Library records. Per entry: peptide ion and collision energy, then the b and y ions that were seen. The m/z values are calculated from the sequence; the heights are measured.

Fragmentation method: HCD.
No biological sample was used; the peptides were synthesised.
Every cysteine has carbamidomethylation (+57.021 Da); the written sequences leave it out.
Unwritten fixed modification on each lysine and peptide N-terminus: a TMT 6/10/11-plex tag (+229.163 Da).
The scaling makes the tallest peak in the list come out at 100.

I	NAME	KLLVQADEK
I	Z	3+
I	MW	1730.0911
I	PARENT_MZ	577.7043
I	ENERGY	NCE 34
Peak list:
294.218[11] b1++, 346.195[17] y4++, 350.760[35] b2++, 376.276[48] y1+, 407.302[100] b3++, 456.836[64] b4++
505.318[41] y2+, 520.865[68] b5++, 556.384[20] b6++, 587.428[6] b1+, 613.897[37] b7++, 620.345[28] y3+
678.419[11] b8++, 691.382[34] y4+, 700.512[4] b2+, 813.596[6] b3+, 819.441[19] y5+, 912.665[6] b4+
918.509[15] y6+, 1031.593[3] y7+

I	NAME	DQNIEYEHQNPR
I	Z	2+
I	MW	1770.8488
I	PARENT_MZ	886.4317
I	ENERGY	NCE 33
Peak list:
175.119[11] y1+, 272.172[44] y2+, 345.197[100] b1+, 386.215[22] y3+, 473.256[33] b2+, 514.273[22] y4+
587.299[56] b3+, 629.799[22] b8++, 651.332[89] y5+, 693.828[22] b9++, 700.383[44] b4+, 750.849[33] b10++
780.375[22] y6+, 829.425[78] b5+, 943.438[44] y7+, 992.489[22] b6+, 1072.481[33] y8+, 1121.531[44] b7+
1185.565[11] y9+, 1299.608[11] y10+, 1427.666[22] y11+

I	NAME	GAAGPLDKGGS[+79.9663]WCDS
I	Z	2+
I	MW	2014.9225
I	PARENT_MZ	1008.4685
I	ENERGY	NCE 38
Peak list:
287.192[28] b1+, 358.229[47] b2+, 429.266[52] b3+, 486.287[42] b4+, 584.858[24] b8++, 613.369[19] b9++
641.880[22] b10++, 696.424[15] b6+, 725.379[15] b11++, 811.451[100] b7+, 818.418[9] b12++, 898.434[13] b13++
955.947[56] b14++

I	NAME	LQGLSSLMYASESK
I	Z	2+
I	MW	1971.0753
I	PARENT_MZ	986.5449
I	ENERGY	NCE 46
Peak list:
343.254[100] b1+, 376.276[34] y1+, 463.308[41] y2+, 471.313[82] b2+, 528.334[74] b3+, 592.350[9] y3+
641.418[40] b4+, 679.382[18] y4+, 728.450[38] b5+, 750.419[12] y5+, 815.482[42] b6+, 913.483[7] y6+
928.567[22] b7+, 1044.523[4] y7+, 1059.607[12] b8+, 1222.670[2] b9+, 1293.707[1] b10+

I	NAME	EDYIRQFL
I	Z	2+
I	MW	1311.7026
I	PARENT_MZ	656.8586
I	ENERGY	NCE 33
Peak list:
132.102[9] y1+, 279.170[20] y2+, 359.213[19] b1+, 407.229[4] y3+, 453.748[66] b5++, 474.240[100] b2+
517.777[24] b6++, 563.330[7] y4+, 591.311[30] b7++, 637.303[57] b3+, 676.414[11] y5+, 750.387[38] b4+
839.477[52] y6+, 906.488[7] b5+, 954.504[18] y7+

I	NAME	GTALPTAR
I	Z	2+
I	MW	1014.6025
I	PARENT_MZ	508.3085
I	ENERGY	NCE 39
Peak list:
175.119[59] y1+, 246.156[5] y2+, 287.192[5] b1+, 347.204[2] y3+, 388.239[9] b2+, 444.257[14] y4+
459.276[45] b3+, 557.341[6] y5+, 572.361[100] b4+, 628.378[7] y6+, 669.413[2] b5+, 729.425[5] y7+
770.461[16] b6+, 841.498[11] b7+

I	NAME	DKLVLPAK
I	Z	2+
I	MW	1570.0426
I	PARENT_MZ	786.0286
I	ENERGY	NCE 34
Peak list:
345.197[17] b1+, 376.276[38] y1+, 447.313[5] y2+, 457.807[10] b4++, 514.349[8] b5++, 544.366[100] y3+
598.394[2] b7++, 613.934[30] y7++, 657.450[33] y4+, 702.455[39] b2+, 756.518[16] y5+, 815.539[64] b3+
914.608[77] b4+, 1027.692[53] b5+, 1124.744[2] b6+, 1195.781[5] b7+, 1226.860[4] y7+

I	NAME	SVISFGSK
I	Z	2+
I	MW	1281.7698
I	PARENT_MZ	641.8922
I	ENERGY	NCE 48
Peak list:
317.202[100] b1+, 376.276[14] y1+, 416.271[56] b2+, 463.308[8] y2+, 520.329[13] y3+, 529.355[17] b3+
616.387[10] b4+, 667.398[6] y4+, 754.430[8] y5+, 763.455[1] b5+, 820.477[2] b6+, 867.514[2] y6+

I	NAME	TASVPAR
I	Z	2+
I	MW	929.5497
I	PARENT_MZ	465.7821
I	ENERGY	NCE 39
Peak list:
175.119[100] y1+, 331.218[13] b1+, 343.209[25] y3+, 402.255[16] b2+, 442.277[7] y4+, 489.287[85] b3+
529.309[10] y5+, 588.355[87] b4+, 600.346[24] y6+, 756.445[11] b6+

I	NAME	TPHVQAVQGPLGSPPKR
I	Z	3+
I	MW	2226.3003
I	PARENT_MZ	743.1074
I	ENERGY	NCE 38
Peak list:
175.119[57] y1+, 283.168[100] b3++, 331.218[84] b1+, 332.703[25] b4++, 363.745[7] y4++, 396.732[79] b5++
428.271[4] b2+, 432.250[30] b6++, 532.377[6] y2+, 540.840[12] y8++, 565.330[85] b3+, 629.430[6] y3+
664.398[32] b4+, 726.482[42] y4+, 792.457[15] b5+, 863.494[13] b6+, 870.536[21] y6+, 962.562[5] b7+
983.620[8] y7+, 1080.673[18] y8+, 1137.694[39] y9+, 1265.753[15] y10+, 1364.821[11] y11+, 1435.858[12] y12+
1563.917[10] y13+

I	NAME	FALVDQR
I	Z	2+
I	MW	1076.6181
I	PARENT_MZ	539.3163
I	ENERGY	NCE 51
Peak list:
175.119[59] y1+, 303.178[100] y2+, 377.239[58] b1+, 418.204[1] y3+, 448.276[74] b2+, 517.273[1] y4+
561.360[30] b3+, 630.357[1] y5+, 660.428[3] b4+, 701.394[1] y6+, 775.455[3] b5+

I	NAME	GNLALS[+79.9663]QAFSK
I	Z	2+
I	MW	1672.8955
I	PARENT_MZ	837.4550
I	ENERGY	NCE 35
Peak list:
287.192[20] b1+, 376.276[71] y1+, 401.235[61] b2+, 463.308[50] y2+, 514.319[69] b3+, 585.356[100] b4+
610.376[43] y3+, 681.413[30] y4+, 698.440[39] b5+, 809.472[66] y5+, 976.470[4] y6+

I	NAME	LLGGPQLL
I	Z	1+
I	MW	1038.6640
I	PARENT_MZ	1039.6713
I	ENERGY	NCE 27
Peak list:
343.254[55] b1+, 456.338[100] b2+, 470.297[12] y4+, 513.360[55] b3+, 527.319[4] y5+, 570.381[73] b4+
584.340[5] y6+, 667.434[4] b5+, 697.424[72] y7+, 795.493[48] b6+, 908.577[89] b7+

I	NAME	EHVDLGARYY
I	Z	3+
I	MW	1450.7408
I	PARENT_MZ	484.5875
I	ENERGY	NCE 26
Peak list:
182.081[2] y1+, 248.639[20] b2++, 298.174[10] b3++, 345.145[1] y2+, 355.687[100] b4++, 359.213[8] b1+
371.698[2] y6++, 412.229[8] b5++, 440.740[6] b6++, 476.258[1] b7++, 478.745[2] y8++, 496.272[89] b2+
501.246[2] y3+, 547.275[1] y9++, 554.309[2] b8++, 572.283[9] y4+, 595.340[3] b3+, 629.304[67] y5+
635.841[1] b9++, 710.367[14] b4+, 742.388[49] y6+, 857.415[81] y7+, 956.484[5] y8+